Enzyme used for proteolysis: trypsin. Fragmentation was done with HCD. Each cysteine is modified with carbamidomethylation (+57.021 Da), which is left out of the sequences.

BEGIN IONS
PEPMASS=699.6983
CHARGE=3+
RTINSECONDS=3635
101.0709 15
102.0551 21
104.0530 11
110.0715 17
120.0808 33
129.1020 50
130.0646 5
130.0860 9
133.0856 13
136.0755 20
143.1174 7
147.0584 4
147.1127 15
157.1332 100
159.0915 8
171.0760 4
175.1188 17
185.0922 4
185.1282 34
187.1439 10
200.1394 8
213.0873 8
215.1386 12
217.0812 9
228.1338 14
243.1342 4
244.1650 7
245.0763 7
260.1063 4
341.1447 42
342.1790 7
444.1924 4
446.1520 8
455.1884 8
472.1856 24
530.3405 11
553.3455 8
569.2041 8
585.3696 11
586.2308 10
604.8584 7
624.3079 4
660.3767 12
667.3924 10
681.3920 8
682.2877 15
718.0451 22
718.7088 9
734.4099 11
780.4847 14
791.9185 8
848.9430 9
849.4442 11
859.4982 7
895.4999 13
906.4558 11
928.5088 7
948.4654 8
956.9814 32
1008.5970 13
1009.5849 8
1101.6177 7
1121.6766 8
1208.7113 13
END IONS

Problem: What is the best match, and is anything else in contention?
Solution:
1) AITDNDMQSILDLHNKLR (confidence 99%)

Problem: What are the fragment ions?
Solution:
157.13	a2
185.13	b2
956.98	y16²⁺
110.07	Imm-H
175.12	y1
101.07	Imm-Q
780.48	y6
1008.60	y8
1208.71	y10
660.38	y11-NH3²⁺
215.14	int. IT
906.46	y15²⁺
734.41	y12²⁺
104.05	Imm-M
849.44	y14²⁺ iso1
530.34	y4
667.39	y5
187.14	int. IT-CO
217.08	int. TD
848.94	y14²⁺
446.15	int. TDND
791.92	y13²⁺
1121.68	y9
948.47	y16-NH3²⁺
200.14	y3-NH3²⁺
604.86	y10²⁺
260.11	int. MQ

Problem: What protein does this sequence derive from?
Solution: Cysteine-rich secretory protein LCCL domain-containing 1 (CRISPLD1, Q9H336), residues 56 to 73.

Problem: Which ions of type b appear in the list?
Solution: b2.

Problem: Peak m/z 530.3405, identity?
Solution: Peak at m/z 530.3405, assigned y4: the last 4 residues (NKLR), charge 1+.